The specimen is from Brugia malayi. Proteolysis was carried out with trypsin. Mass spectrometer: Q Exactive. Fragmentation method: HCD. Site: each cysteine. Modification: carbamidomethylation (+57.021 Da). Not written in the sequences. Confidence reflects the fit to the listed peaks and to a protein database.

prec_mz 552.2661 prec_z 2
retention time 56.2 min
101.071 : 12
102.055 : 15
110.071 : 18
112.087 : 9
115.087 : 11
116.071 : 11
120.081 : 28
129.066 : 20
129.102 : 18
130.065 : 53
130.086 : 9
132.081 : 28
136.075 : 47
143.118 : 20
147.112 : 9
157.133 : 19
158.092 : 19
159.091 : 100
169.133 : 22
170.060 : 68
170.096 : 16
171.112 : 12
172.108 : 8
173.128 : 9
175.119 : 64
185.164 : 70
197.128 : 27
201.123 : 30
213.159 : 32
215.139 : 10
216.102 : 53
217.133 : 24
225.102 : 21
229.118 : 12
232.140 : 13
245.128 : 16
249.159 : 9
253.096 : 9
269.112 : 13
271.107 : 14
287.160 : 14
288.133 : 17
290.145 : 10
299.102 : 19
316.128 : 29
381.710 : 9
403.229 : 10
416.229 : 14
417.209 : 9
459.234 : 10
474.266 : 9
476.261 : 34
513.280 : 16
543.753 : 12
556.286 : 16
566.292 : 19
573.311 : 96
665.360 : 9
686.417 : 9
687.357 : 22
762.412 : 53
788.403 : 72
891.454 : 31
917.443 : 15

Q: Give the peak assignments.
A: y1 +R = 175.12 | y2 +G = 232.14 | y4 +PF = 476.26 | y5 +P = 573.31 | y5 2+ = 287.16 | y6 +N = 687.36 | y7 +T = 788.40 | y8 +E = 917.44 | b2 +WE = 316.13 | y1-NH3 = 158.09 | y5-NH3 = 556.29 | a2 = 288.13 | precursor-NH3 2+ = 543.75 | imm. E = 102.06 | imm. R-NH3 = 112.09 | imm. F = 120.08 | imm. W = 159.09

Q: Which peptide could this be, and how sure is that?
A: {"WETNPPFGR": "99%"}
Further peaks fit a co-eluting peptide: IVEPVYIDR/2 at m/z 552.31, with b2 = 213.16 | y2 = 290.15 | y3 = 403.23 | y4 = 566.29 | y5 = 665.36 | y6 = 762.41 | y7 = 891.45